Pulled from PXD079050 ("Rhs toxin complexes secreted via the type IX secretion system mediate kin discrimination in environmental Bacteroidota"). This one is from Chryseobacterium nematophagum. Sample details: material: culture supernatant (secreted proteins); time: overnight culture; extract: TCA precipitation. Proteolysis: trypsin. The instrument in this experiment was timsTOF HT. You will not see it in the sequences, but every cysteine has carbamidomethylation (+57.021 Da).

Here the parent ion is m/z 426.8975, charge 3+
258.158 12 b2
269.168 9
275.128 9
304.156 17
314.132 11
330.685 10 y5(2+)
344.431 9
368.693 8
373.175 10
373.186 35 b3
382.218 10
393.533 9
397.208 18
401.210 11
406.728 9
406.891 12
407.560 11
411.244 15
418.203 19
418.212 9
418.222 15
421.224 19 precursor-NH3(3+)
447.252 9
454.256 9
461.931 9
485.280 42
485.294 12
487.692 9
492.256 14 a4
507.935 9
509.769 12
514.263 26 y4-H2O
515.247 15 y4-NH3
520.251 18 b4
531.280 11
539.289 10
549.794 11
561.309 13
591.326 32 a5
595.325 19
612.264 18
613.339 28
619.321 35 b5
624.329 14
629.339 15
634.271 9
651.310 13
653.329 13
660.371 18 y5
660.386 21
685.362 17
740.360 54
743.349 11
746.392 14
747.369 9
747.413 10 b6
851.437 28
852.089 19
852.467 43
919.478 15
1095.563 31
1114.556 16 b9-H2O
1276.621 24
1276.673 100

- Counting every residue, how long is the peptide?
  It has 10 residues.

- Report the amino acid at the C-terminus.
  Residue: lysine (K).

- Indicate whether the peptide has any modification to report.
  No, there is none to report.

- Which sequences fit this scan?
  RTDFVKQQEK (near certain)

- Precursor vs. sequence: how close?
  We calculate m/z 426.8982, so the error is -1.7 ppm.

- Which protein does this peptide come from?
  GLPGLI family protein (D1631_02685, A0A3M7TBW0), residues 212 to 221; number of other genes with the same peptide: 1.